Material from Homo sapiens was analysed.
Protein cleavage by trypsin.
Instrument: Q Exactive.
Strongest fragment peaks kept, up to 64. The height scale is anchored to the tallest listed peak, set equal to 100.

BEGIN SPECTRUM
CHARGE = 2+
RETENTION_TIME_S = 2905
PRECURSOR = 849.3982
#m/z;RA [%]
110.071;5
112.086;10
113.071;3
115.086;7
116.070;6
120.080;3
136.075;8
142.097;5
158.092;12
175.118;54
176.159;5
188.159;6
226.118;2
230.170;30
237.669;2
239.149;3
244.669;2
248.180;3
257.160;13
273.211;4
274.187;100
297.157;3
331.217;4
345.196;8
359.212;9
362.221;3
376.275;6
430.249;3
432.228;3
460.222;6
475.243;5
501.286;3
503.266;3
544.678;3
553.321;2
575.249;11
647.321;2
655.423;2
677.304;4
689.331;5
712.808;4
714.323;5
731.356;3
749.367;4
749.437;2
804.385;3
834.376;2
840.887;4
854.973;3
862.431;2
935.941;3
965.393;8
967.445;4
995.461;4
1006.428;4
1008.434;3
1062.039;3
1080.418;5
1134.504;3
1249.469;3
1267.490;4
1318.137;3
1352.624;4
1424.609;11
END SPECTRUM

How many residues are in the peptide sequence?
It has 12 residues.

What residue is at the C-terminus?
Arginine (R).

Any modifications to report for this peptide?
Affirmative: a TMT 6/10/11-plex tag on the N-terminus.

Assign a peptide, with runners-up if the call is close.
[TMT6plex]-DDDRYEQASDVR
Confidence in the match: 99%

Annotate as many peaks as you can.
112.086 Imm-R-NH3, 136.075 Imm-Y, 158.092 y1-NH3, 175.118 y1, 230.170 tag ion, 257.160 y2-NH3, 274.187 y2, 345.196 b1, 432.228 a2, 460.222 b2, 575.249 b3, 677.304 y11 2+, 712.808 b10 2+, 714.323 b4-NH3, 731.356 b4, 804.385 y7, 840.887 prec-NH3 2+, 967.445 y8, 1006.428 b6-NH3, 1424.609 b10

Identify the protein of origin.
Transcription initiation factor TFIID subunit 4 (TAF4, O00268), residues 930 to 941.

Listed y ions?
y1, y2, y7, y8 and y11.

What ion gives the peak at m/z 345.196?
m/z 345.196 corresponds to b1, i.e. the first residue (D), charge 1+.

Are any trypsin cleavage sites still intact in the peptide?
Yes, 1; the enzyme did not cut after R4.